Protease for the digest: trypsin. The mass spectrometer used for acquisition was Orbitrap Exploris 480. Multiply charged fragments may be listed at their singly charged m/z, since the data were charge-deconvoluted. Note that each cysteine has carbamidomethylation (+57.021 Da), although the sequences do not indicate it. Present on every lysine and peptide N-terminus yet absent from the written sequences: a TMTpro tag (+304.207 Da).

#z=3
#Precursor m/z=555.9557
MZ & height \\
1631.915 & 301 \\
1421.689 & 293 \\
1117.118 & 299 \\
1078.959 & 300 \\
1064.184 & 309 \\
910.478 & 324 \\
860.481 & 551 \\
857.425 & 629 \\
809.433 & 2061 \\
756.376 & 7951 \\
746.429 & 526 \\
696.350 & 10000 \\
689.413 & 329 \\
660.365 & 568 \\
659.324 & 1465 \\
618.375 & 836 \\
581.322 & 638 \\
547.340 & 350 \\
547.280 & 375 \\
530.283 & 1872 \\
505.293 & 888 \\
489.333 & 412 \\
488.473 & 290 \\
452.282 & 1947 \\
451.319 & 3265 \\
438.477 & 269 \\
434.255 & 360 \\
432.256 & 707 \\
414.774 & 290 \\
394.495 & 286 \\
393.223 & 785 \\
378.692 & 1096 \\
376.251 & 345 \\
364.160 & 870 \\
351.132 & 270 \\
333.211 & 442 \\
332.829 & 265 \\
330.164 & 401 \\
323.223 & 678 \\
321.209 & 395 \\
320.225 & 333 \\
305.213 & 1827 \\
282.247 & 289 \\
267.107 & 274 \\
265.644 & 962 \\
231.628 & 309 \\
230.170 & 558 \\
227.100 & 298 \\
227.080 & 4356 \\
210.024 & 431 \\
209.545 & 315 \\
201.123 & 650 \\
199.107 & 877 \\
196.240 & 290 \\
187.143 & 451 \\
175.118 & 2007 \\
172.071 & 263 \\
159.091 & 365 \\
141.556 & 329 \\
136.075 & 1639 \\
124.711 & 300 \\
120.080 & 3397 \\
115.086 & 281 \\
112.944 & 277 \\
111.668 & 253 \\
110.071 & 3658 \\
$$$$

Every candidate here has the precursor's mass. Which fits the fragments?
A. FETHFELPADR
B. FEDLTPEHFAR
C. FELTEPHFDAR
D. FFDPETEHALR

Option B. A count of matched b and y ions gives 3 for A, 14 for B, 3 for C and 2 for D.

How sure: firm
Matched peaks: 110.07 is Imm-H | 120.08 is Imm-F | 175.12 is y1 | 199.11 is int TP | 227.10 is int PE | 265.64 is y4 2+ | 267.11 is int EH | 305.21 is tag ion | 330.16 is y5 2+ | 364.16 is int PEH | 378.69 is y6 2+ | 393.22 is y3 | 452.28 is b1 | 530.28 is y4 | 581.32 is b2 | 659.32 is y5 | 696.35 is b3 | 756.38 is y6 | 809.43 is b4 | 857.43 is y7 | 910.48 is b5